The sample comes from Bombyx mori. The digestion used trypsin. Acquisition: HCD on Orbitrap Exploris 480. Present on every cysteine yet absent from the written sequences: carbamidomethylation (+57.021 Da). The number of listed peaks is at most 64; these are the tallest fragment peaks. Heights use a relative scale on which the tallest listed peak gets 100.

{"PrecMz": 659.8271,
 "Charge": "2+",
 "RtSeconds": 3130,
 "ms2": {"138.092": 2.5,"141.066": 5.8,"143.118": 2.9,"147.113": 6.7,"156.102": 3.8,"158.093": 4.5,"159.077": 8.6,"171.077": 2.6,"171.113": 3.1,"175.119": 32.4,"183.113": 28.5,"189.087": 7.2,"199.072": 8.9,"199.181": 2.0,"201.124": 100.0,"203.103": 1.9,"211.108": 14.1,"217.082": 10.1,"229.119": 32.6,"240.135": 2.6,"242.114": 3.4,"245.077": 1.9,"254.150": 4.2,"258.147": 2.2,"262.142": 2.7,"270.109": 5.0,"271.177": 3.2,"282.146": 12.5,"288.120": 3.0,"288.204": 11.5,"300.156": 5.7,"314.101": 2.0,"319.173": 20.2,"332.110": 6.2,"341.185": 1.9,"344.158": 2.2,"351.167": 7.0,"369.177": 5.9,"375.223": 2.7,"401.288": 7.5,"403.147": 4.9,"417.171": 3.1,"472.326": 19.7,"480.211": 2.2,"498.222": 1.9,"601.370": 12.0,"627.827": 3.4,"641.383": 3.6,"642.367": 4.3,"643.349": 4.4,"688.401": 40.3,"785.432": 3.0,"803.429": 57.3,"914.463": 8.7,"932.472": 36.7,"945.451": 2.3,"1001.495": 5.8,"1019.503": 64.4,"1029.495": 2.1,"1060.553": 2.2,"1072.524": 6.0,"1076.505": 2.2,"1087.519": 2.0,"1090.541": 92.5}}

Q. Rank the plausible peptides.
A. EVASEDSEAIIR
Conf.: almost certain

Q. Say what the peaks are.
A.
141.066	internal AS-18
143.118	internal VA-28
158.093	y1-17
159.077	internal AS
171.113	internal VA
175.119	y1
189.087	internal SE-28
199.072	internal SE-18
201.124	a2
211.108	b2-18
217.082	internal SE
229.119	b2
240.135	internal VAS-18
245.077	internal ED
258.147	internal VAS
270.109	internal ASE-18
271.177	y2-17
282.146	b3-18
288.120	internal ASE
288.204	y2
300.156	b3
314.101	internal SED-18
332.110	internal SED
369.177	b4-18
401.288	y3
403.147	internal ASED
472.326	y4
498.222	b5-18
601.370	y5
688.401	y6
803.429	y7
914.463	y8-18
932.472	y8
1001.495	y9-18
1019.503	y9
1072.524	y10-18
1090.541	y10

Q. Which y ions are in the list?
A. y1, y2, y3, y4, y5, y6, y7, y8, y9 and y10.

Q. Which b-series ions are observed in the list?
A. b2 and b3.

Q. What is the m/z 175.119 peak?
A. m/z: 175.119 | Ion: y1 | Description: the last residue (R), charge 1+

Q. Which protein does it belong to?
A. Amidase domain-containing protein (A0A8R2M863), residues 153 to 164 (shared; other genes: 2).